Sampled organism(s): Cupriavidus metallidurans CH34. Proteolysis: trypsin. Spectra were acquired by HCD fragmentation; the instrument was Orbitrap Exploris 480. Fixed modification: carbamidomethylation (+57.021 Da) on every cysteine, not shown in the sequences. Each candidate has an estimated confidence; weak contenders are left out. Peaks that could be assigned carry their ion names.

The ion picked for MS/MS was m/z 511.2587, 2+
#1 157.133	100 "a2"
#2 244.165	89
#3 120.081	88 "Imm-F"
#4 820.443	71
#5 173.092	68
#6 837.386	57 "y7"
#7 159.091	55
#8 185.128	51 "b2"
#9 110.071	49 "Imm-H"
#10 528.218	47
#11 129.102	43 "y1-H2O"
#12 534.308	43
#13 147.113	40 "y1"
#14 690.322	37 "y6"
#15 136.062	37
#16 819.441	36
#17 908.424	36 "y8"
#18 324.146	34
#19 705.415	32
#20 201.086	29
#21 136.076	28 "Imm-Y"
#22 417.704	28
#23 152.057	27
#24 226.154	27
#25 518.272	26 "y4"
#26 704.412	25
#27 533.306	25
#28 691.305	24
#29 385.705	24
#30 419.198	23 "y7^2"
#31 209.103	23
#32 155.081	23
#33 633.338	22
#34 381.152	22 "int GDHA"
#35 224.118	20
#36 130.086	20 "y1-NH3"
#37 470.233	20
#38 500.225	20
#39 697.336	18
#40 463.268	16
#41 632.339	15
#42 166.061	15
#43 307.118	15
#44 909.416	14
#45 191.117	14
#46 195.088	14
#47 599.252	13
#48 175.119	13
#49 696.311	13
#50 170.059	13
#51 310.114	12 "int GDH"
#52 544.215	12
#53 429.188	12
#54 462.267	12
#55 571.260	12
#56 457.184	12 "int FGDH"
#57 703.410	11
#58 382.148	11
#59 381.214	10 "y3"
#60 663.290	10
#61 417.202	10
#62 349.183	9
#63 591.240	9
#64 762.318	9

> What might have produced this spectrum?
LAFGDHAYK (prob. 99%)
Looks chimeric with: AEDGLALSSR, charge 2, m/z 509.76; its peaks: 175.119 [y1], 201.086 [b2], 349.183 [y3], 462.267 [y4], 533.306 [y5], 703.410 [y7]